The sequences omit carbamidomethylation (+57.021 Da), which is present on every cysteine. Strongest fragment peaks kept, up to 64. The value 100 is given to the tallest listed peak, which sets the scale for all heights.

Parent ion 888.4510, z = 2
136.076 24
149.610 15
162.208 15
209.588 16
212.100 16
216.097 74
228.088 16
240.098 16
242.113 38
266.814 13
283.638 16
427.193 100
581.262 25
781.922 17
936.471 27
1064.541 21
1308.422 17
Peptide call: (+42.01)-AQQGATLQGYNNELVK, 90%
Mods: acetylation on the N-terminus
Molecular formula: C76H122N22O27
Share of listed intensity explained: 50%
Bonds covered: 4 of 15
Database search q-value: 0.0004
Protein: Sjoegren syndrome nuclear autoantigen 1 (TRIADDRAFT_24325, B3RVN5)
Measured neutral mass: 1774.887 Da
Residues the ladder does not order: A1-Q2, Q3-G4, A5-L7, G9-K16
Annotated peaks:
136.076 imm. Y
242.113 b2+
427.193 b4+
581.262 b6-H2O+
936.471 y8+
1064.541 y9+

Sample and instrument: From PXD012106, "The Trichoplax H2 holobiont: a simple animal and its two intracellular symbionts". Taxon: Trichoplax sp. H2. Sample details: material: whole animals. The proteins underwent trypsin digestion. Fragmentation was carried out by HCD, with Q Exactive as the instrument.